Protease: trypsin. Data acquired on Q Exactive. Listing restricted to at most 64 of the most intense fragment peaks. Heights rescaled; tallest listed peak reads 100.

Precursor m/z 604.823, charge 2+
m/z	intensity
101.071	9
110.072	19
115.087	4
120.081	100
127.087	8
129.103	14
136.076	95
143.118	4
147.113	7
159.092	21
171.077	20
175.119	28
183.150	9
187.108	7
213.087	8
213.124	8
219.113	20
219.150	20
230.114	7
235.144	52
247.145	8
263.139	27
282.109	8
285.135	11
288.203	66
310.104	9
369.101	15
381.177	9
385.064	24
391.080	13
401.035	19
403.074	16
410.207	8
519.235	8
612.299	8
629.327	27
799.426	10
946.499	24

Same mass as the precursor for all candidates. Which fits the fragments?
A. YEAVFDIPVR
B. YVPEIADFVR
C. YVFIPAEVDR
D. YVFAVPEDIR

D fits best. The number of matched b and y ions is 1 for A, 3 for B, 5 for C and 7 for D.

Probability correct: 98%
Ions assigned:
175.119 y1
288.203 y2
629.327 y5
799.426 y7
946.499 y8
263.139 b2
410.207 b3
612.299 y5-NH3
235.144 a2
219.113 FA internal
219.150 VF-CO internal
247.145 VF internal
120.081 imm. F
136.076 imm. Y